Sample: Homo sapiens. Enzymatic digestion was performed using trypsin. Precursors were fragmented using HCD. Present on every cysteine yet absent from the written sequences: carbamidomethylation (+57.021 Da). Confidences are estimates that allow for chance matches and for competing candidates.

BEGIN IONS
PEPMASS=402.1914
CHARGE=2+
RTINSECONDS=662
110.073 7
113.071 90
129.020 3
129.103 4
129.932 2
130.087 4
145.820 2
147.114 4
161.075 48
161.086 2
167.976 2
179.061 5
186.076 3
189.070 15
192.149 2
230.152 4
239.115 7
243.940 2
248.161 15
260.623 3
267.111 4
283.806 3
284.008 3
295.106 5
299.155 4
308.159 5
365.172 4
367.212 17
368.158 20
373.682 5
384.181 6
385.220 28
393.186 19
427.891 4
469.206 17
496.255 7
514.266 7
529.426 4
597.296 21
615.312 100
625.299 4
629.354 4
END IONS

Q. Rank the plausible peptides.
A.
1) GMTEHTK (prob. 0.99)

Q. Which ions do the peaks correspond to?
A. 110.07 imm. H | 129.10 y1-H2O | 130.09 y1-NH3 | 147.11 y1 | 161.08 a2 | 189.07 b2 | 230.15 y2-H2O | 239.12 int. HT | 248.16 y2 | 267.11 int. EH | 299.16 y5-H2O 2+ | 308.16 y5 2+ | 365.17 y6-NH3 2+ | 367.21 y3-H2O | 368.16 int. TEH | 373.68 y6 2+ | 385.22 y3 | 393.19 prec-H2O 2+ | 469.21 int. TEHT | 496.26 y4-H2O | 514.27 y4 | 597.30 y5-H2O | 615.31 y5

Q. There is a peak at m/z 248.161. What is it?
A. That's y2 at m/z 248.161, in other words the last 2 residues (TK), charge 1+.